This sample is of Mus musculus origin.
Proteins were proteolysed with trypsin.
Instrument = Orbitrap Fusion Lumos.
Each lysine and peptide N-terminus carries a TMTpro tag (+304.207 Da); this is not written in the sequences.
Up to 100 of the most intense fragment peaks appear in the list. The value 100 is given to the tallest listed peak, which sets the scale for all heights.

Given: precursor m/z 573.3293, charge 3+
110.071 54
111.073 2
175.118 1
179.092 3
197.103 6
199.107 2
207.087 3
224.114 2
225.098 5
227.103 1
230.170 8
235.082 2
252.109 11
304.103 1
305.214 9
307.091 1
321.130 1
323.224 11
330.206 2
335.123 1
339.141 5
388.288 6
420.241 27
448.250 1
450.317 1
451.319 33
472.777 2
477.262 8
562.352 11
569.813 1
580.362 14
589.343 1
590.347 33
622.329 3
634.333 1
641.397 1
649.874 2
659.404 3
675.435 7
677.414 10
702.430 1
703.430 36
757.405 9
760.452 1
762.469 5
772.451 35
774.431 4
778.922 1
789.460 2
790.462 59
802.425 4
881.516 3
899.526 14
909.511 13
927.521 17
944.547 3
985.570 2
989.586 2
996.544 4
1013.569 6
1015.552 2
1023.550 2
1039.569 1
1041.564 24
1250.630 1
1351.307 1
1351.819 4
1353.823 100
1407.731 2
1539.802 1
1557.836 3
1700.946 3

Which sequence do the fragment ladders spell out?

The precursor sits at m/z 573.3293 with charge 3+, so the neutral mass is 1716.966 Da.

y series, reading in from the C-terminus, initial value water plus a proton (19.018):
y1 451.319: +432.301 = K(+304.21)
y2 580.362: +129.043 = E
y3 677.414: +97.052 = P
y? 1015.552: +338.138 = residues left unassigned
Subtract the last y ion from the whole peptide (MH+): 702.42 = residues left unassigned

From the N-terminus, the b series, with one proton (1.007) as its origin:
b1 420.241: +419.234 = maybe D, after taking off the terminal +304.21
b2 477.262: +57.021 = G
b3 590.347: +113.085 = L/I
b4 703.430: +113.083 = L/I
b5 790.462: +87.032 = S
b6 927.521: +137.059 = H
b7 1041.564: +114.043 = N
What is left from the last b ion to MH+ less water: 658.40 = residues left unassigned

Combined: [419.234 Da]GLLSHNPEK. These steps give only the mass of each gap. Mass does not tell L from I, so L stands for either.

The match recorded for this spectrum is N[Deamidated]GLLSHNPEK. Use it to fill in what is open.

419.234: [TMTpro]-N[Deamidated], 419.234 by calculation
Peptide mass: 1716.966 Da (calculated).

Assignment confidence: 99%
Fragment annotation:
451.319	y1
580.362	y2
677.414	y3
1015.552	y6
649.874	y9++
420.241	b1
477.262	b2
590.347	b3
703.430	b4
790.462	b5
927.521	b6
1041.564	b7
569.813	b8++
634.333	b9++
659.404	y3-H2O
330.206	y3-H2O++
774.431	y4-NH3
772.451	b5-H2O
909.511	b6-H2O
1023.550	b7-H2O
1250.630	b9-NH3
562.352	a3
675.435	a4
762.469	a5
899.526	a6
1013.569	a7
197.103	int. SH-CO
199.107	int. PE-CO
207.087	int. SH-H2O
224.114	int. HN-CO
225.098	int. SH
227.103	int. PE
252.109	int. HN
321.130	int. SHN-H2O
339.141	int. SHN
110.071	immonium H
305.214	tag ion
111.073	immonium H isotope